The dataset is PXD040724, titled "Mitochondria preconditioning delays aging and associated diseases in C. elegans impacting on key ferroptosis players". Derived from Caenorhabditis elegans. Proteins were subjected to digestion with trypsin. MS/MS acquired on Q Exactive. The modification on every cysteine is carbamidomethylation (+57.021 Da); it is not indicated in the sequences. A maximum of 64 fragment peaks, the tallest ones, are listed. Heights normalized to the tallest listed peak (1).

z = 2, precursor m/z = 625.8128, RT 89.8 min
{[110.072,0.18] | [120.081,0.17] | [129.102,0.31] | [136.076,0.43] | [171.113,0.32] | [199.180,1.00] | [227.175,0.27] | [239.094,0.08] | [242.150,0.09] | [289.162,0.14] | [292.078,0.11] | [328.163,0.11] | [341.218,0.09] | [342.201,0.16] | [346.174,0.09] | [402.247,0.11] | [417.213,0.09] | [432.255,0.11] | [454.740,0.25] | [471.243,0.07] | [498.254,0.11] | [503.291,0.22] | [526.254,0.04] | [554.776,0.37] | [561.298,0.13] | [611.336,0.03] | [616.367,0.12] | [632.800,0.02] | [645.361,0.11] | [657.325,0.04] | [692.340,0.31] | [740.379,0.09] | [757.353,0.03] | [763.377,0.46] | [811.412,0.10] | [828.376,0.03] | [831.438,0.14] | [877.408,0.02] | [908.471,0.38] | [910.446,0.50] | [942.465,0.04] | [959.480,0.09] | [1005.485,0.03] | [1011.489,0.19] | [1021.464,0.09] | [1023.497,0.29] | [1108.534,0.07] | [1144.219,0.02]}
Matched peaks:
432.255  y4
561.298  y5
692.340  y6
763.377  y7
910.446  y8
1011.489  y9
1108.534  y10
554.776  y10(2+)
328.163  int. PTF-18
346.174  int. PTF
417.213  int. APTF
120.081  F immonium
Candidates, best first:
* AAPTFAMESLGR (confidence 99%)
Theoretical neutral mass: 1249.6125 Da
Precursor mass error: -1.2 ppm
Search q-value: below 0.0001
Species: Caenorhabditis elegans